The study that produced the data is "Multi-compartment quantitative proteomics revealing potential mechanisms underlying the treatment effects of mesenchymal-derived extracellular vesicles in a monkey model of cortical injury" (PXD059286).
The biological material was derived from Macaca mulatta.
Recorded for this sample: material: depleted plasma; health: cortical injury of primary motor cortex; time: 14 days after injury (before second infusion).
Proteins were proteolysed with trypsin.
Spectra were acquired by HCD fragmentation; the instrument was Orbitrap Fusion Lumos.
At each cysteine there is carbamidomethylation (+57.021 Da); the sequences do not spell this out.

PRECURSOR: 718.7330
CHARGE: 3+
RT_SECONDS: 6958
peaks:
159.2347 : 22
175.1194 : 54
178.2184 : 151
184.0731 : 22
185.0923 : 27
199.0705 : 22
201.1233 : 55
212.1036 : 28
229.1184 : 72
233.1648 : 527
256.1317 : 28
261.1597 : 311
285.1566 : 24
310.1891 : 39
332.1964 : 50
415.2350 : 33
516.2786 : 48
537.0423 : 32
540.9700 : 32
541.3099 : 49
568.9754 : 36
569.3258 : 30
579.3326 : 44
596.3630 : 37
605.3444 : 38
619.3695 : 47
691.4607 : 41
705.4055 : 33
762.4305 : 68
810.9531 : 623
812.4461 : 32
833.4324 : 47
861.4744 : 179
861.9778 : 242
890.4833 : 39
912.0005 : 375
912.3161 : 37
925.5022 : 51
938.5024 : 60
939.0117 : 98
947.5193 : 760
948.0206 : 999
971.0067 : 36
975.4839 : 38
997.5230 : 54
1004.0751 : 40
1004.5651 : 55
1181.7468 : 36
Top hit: FLATTPNSLLVSWQPPRAR
Match probability: 0.99
Next best: none found
Modifications: none
Elemental formula: C99H156N28O26
Error: +1.2 ppm
Intensity explained: 80%
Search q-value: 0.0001
Source protein: Fibronectin (FN1, G7N8U7)
Protein positions: 2002-2020
Species: Macaca mulatta
Order taken from the database: F1-L2, S8-L9, L10-V11, S12-Q14, P15-A18
Peaks accounted for: {"175.1194": "y1 +R", "596.3630": "y5", "997.5230": "y8 +SWQ", "605.3444": "y10++ +LV", "705.4055": "y12++ +SL", "762.4305": "y13++ +N", "810.9531": "y14++ +P", "861.4744": "y15++ +T", "912.0005": "y16++ +T", "947.5193": "y17++ +A", "261.1597": "b2 +FL", "332.1964": "b3 +A", "579.3326": "y5-NH3", "939.0117": "y17-NH3++", "415.2350": "b4-H2O", "516.2786": "b5-H2O", "233.1648": "a2", "201.1233": "int(SL)", "212.1036": "int(PN)", "861.9778": "y15++ 13C", "948.0206": "y17++ 13C"}